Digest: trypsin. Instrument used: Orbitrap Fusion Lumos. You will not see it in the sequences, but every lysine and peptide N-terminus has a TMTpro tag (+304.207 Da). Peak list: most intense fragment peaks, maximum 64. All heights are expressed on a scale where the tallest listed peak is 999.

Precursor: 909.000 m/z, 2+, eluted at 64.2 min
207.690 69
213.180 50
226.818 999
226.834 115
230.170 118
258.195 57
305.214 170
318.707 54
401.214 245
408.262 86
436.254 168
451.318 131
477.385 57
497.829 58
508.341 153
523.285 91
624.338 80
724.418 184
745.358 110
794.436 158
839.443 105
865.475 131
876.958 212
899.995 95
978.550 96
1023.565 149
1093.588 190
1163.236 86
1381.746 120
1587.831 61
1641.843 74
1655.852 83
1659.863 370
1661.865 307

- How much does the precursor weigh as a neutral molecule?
  Neutral mass: 1815.985 Da; formula: (m/z − 1.00728) × 2.

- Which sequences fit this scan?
  MSTGLALDSEGK
Match probability: 99%

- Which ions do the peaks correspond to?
  cleaved tag (305.214) | a1 (408.262) | b1 (436.254) | y1 (451.318) | y2 (508.341) | b2 (523.285) | b3 (624.338) | y4 (724.418) | b5 (794.436) | y5 (839.443) | b6 (865.475) | parent-H2O^2 (899.995) | b7 (978.550) | y7 (1023.565) | b8 (1093.588) | y11 (1381.746)